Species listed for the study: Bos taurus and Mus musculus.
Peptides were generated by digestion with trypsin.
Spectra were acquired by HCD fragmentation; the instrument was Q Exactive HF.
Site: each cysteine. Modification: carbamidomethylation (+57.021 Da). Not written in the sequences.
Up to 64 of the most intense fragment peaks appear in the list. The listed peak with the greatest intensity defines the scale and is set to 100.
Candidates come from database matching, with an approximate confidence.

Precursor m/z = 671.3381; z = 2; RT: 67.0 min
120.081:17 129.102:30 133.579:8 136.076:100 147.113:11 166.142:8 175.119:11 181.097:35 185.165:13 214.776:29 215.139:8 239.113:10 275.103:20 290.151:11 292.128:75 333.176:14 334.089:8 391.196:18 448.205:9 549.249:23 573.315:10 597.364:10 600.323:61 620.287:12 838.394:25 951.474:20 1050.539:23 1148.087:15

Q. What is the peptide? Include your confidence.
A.
- YQVLAFATDADK | 0.99

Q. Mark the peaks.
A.
y1+: 147.11
y3+: 333.18
y4+: 448.21
y5+: 549.25
y6+: 620.29
y8+: 838.39
y9+: 951.47
y10+: 1050.54
b2+: 292.13
b3+: 391.20
y1-H2O+: 129.10
b2-NH3+: 275.10
internal AFA: 290.15
immonium F: 120.08
immonium Y: 136.08

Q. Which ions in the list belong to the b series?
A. b2 and b3.